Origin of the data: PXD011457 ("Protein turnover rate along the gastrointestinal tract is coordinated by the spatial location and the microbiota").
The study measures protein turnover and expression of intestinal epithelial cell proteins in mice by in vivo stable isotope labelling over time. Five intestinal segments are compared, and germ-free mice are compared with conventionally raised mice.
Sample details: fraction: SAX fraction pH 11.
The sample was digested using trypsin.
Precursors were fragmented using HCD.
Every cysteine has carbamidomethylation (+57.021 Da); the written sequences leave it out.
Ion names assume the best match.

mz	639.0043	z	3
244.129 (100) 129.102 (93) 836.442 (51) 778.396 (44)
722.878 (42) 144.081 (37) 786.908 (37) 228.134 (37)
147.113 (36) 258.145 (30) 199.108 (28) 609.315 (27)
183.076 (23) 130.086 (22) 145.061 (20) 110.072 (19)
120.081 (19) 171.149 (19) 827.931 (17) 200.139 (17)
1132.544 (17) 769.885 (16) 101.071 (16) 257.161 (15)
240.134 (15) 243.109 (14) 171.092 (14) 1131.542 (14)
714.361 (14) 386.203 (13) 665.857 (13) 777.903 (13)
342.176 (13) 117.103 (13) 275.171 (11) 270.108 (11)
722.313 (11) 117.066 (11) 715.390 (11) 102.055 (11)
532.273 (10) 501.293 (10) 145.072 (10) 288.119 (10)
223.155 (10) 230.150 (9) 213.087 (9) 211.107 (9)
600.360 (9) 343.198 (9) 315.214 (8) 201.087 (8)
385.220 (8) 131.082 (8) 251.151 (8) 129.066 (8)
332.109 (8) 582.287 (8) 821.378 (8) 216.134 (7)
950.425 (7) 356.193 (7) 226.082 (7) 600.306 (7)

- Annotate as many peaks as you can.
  {"147.113": "y1 +K", "275.171": "y2 +Q", "532.273": "y4 +EQ", "609.315": "y10(2+)", "665.857": "y11(2+) +I", "722.878": "y12(2+) +N", "786.908": "y13(2+) +Q", "836.442": "y14(2+) +V", "145.061": "b2 +SG", "244.129": "b3 +V", "343.198": "b4 +V", "129.102": "y1-H2O", "130.086": "y1-NH3", "257.161": "y2-H2O", "258.145": "y2-NH3", "385.220": "y3-H2O", "386.203": "y3-NH3", "600.306": "y10-H2O(2+)", "714.361": "y12-NH3(2+)", "777.903": "y13-H2O(2+)", "778.396": "y13-NH3(2+)", "827.931": "y14-NH3(2+)", "117.066": "a2", "216.134": "a3", "200.139": "internal VQ-CO", "228.134": "internal VQ", "243.109": "internal QN", "342.176": "internal VQN", "356.193": "internal QNI", "101.071": "imm(Q)", "102.055": "imm(E)"}

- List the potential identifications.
  * SGVVQNIGQRSKEEQQK (prob. 99%)

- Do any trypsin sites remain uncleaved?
  2 missed, following R10 and K12.

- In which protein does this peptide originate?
  Small ribosomal subunit protein uS5m (Mrps5, Q99N87), residues 153 to 169.